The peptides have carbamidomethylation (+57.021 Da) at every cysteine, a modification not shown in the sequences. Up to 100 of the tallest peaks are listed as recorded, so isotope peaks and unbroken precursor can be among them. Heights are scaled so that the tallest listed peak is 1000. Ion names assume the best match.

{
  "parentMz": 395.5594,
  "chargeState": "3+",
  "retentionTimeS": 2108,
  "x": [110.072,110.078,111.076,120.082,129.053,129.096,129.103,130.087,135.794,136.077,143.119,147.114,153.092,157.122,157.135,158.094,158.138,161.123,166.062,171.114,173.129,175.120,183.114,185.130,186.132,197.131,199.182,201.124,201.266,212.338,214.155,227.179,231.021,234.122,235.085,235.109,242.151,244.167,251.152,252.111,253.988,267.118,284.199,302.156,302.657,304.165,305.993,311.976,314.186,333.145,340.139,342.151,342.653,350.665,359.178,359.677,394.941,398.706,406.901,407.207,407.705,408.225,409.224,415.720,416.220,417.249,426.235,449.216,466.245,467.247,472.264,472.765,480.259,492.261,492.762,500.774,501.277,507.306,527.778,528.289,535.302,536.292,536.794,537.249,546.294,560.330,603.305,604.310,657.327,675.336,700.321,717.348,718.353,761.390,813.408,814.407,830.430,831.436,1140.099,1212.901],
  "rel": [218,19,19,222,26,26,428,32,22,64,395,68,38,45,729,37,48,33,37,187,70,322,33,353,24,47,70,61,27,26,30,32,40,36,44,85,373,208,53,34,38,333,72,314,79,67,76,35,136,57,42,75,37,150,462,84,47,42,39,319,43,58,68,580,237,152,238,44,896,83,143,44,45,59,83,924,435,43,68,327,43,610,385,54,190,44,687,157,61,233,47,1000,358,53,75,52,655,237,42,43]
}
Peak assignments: y1 = 175.12; y3 = 409.22; y4 = 466.25; y5 = 603.31; y5^2 = 302.16; y6 = 717.35; y6^2 = 359.18; y7 = 830.43; y7^2 = 415.72; y8^2 = 472.26; y9^2 = 500.77; y10^2 = 536.29; b2 = 185.13; b3 = 242.15; y1-NH3 = 158.09; y4-NH3 = 449.22; y6-NH3 = 700.32; y6-NH3^2 = 350.67; y7-NH3 = 813.41; y7-NH3^2 = 407.21; y9-NH3^2 = 492.26; y10-NH3^2 = 527.78; a2 = 157.14; a3 = 214.16; int. GI-CO = 143.12; int. GI = 171.11; int. II-CO = 199.18; int. II = 227.18; int. YA = 235.11; int. NH = 252.11; int. GII = 284.20; imm H = 110.07; imm Y = 136.08; imm H+i = 111.08; a2+i = 158.14; b2+i = 186.13; y5^2+i = 302.66; y6^2+i = 359.68; y7-NH3^2+i = 407.71; y7^2+i = 416.22; y4+i = 467.25; y8^2+i = 472.77; y9^2+i = 501.28; y10^2+i = 536.79; y5+i = 604.31; y6+i = 718.35; y7-NH3+i = 814.41; y7+i = 831.44
First choice: LAGIINHGYAR (0.99)
Modifications: none | Formula: C53H85N17O14 | Precursor mass error: +8.6 ppm | Cleavages seen: 9 of 10 | Species: Homo sapiens | Order not fixed by the main ion series: Y9-A10

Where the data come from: The biological material was derived from Homo sapiens. Which fragmentation method? HCD.